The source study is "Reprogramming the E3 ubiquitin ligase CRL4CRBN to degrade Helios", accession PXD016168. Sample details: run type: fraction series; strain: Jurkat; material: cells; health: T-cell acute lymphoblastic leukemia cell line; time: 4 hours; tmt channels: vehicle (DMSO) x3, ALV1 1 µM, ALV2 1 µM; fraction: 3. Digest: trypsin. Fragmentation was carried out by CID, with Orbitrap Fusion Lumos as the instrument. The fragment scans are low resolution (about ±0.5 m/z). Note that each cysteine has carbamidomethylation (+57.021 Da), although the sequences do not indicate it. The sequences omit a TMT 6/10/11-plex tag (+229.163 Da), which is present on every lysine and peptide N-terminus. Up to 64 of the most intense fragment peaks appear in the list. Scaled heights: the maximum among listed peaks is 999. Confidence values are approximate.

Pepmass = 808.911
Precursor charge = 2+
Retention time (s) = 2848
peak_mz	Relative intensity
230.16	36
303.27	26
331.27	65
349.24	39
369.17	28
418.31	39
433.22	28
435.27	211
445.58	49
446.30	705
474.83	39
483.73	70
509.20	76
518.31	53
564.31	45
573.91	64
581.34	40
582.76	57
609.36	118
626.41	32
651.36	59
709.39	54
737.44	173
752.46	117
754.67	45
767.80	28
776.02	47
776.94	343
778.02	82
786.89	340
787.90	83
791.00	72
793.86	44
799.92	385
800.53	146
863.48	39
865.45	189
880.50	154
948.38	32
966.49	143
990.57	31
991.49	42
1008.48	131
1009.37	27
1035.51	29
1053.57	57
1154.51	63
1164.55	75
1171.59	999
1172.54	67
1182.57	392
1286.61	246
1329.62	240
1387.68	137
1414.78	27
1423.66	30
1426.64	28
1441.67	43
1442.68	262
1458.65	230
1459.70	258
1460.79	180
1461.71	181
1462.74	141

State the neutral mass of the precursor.
(m/z − 1.00728) × 2 = 1615.807 Da.

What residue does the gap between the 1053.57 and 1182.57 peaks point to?
Gap 129.00: glutamate (E), residue mass 129.04.

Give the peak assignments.
y3+ +FIR 435.27; y4+ +E 564.31; y5+ +S 651.36; y6+ +T 752.46; y7+ +Q 880.50; y8+ +Q 1008.48; y9+ +Y 1171.59; y10+ +D 1286.61; b1+ +T 331.27; b2+ +D 446.30; b3+ +Y 609.36; b4+ +Q 737.44; b5+ +Q 865.45; b6+ +T 966.49; b7+ +S 1053.57; b8+ +E 1182.57; b9+ +F 1329.62; b10+ +I 1442.68; y7-NH3+ 863.48; y8-H2O+ 990.57; y8-NH3+ 991.49; b6-H2O+ 948.38; b7-H2O+ 1035.51; b8-H2O+ 1164.55; a1+ 303.27; a3+ 581.34; a4+ 709.39; a10+ 1414.78; p-H2O++ 799.92; y8+ M+1 1009.37; y9+ M+1 1172.54

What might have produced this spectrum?
TDYQQTSEFIR 0.99

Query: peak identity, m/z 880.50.
m/z 880.50 is identified as y7+, representing the last 7 residues (QTSEFIR), charge 1+.

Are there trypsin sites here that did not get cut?
No missed cleavages.

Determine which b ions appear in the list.
b1, b2, b3, b4, b5, b6, b7, b8, b9 and b10.